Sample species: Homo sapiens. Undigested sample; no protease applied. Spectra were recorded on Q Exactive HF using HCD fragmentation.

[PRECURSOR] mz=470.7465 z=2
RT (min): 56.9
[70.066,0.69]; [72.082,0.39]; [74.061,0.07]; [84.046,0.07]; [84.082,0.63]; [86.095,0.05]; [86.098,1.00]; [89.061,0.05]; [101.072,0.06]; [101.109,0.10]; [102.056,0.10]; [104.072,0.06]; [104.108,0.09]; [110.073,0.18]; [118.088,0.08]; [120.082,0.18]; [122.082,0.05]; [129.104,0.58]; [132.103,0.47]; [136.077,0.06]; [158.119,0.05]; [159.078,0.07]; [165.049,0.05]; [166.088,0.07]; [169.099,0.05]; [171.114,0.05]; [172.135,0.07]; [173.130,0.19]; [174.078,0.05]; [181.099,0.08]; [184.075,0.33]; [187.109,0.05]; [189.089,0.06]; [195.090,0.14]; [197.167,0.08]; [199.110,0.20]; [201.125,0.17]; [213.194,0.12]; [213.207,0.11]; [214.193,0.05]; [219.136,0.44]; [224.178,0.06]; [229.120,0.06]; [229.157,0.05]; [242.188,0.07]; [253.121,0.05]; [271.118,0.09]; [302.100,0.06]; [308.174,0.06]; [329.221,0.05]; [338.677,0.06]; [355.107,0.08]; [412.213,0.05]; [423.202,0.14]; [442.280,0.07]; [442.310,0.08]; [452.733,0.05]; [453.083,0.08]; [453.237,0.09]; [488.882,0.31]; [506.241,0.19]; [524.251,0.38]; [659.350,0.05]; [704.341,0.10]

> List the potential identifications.
1. HGIDTPTSL [0.99]

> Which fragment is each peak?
{"70.066": "immonium P", "74.061": "immonium T", "86.098": "immonium L/I", "110.073": "immonium H", "132.103": "y1", "171.114": "GI internal", "181.099": "TP-18 internal", "189.089": "TS internal", "195.090": "b2", "199.110": "TP internal", "201.125": "y2-18", "219.136": "y2", "229.120": "ID internal", "308.174": "b3", "423.202": "b4", "506.241": "b5-18", "524.251": "b5", "704.341": "b7-18"}

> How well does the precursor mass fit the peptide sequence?
Computed m/z 470.7404, giving +13.1 ppm error.

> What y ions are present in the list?
y1 and y2.